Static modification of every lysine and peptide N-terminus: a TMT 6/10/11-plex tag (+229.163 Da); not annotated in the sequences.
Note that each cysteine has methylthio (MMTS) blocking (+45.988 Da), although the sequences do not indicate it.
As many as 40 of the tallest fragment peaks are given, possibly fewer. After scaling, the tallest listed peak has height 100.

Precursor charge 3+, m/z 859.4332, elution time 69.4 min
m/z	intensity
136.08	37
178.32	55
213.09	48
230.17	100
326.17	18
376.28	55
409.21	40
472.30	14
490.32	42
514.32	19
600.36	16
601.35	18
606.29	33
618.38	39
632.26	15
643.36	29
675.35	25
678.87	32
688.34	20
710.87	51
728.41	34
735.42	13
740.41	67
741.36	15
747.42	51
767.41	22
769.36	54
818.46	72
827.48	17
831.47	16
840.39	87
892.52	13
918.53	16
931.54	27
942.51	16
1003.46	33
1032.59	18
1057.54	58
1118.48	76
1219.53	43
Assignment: GIGCYAYDTPDLTLAEQNK
Conf.: firm, 99%
Next best: nothing close
Formula: C107[13C]8H180N24[15N]2O36S2; Explained intensity: 60%; Protein: Nebulin (Neb, A0A571BF58); Location: 6069-6087; Observed mass: 2575.278 Da
Fragment assignments: 376.28 y1; 490.32 y2; 618.38 y3; 747.42 y4; 818.46 y5; 931.54 y6; 1032.59 y7; 606.29 b4; 769.36 b5; 840.39 b6; 1003.46 b7; 1118.48 b8; 1219.53 b9; 601.35 y3-NH3; 741.36 a5; 213.09 int(PD); 326.17 int(PDL); 136.08 imm. Y; 230.17 cleaved tag

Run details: Sample: Mus musculus. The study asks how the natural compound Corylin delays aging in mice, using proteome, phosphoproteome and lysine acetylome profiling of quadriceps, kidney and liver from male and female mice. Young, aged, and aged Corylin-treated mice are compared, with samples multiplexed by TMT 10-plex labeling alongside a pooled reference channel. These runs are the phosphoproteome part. Experimental condition: strain: C57BL/6J; material: quadriceps muscle; extract: TiO2 phosphopeptide enrichment (acetyl-lysine flow-through); sex: male; mixed groups: young, aged, aged + Corylin, pooled reference. The proteins had been digested by trypsin. Instrument | Orbitrap Fusion Lumos.